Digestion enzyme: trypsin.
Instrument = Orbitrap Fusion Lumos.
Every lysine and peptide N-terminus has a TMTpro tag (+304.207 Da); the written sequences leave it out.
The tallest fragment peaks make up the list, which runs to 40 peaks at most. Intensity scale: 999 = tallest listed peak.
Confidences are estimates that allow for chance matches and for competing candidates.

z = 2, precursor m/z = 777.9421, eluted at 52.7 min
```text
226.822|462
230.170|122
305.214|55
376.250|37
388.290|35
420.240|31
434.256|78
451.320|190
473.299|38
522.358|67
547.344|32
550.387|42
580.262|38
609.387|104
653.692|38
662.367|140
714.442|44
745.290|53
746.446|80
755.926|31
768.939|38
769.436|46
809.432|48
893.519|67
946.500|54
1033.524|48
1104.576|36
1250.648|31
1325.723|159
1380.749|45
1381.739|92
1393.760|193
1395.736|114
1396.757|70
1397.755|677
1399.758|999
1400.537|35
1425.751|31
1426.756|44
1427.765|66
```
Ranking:
1. EIDFHSAK	99%
Modifications: only the fixed ones
Calculated mass: 1553.8699 Da
Cleavages seen: 7 of 7
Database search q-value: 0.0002
Neutral mass: 1553.870 Da
Residues whose order the peaks leave open: none
Peak labels:
```text
226.822|462 "unassigned"
230.170|122 "unassigned"
305.214|55 "tag ion"
376.250|37 "unassigned"
388.290|35 "unassigned"
420.240|31 "unassigned"
434.256|78 "b1"
451.320|190 "y1"
473.299|38 "unassigned"
522.358|67 "y2"
547.344|32 "b2"
550.387|42 "unassigned"
580.262|38 "unassigned"
609.387|104 "y3"
653.692|38 "unassigned"
662.367|140 "b3"
714.442|44 "unassigned"
745.290|53 "unassigned"
746.446|80 "y4"
755.926|31 "unassigned"
768.939|38 "precursor-H2O++"
769.436|46 "precursor-NH3++"
809.432|48 "b4"
893.519|67 "y5"
946.500|54 "b5"
1033.524|48 "b6"
1104.576|36 "b7"
1250.648|31 "unassigned"
1325.723|159 "unassigned"
1380.749|45 "unassigned"
1381.739|92 "unassigned"
1393.760|193 "unassigned"
1395.736|114 "unassigned"
1396.757|70 "unassigned"
1397.755|677 "unassigned"
1399.758|999 "unassigned"
1400.537|35 "unassigned"
1425.751|31 "unassigned"
1426.756|44 "unassigned"
1427.765|66 "unassigned"
```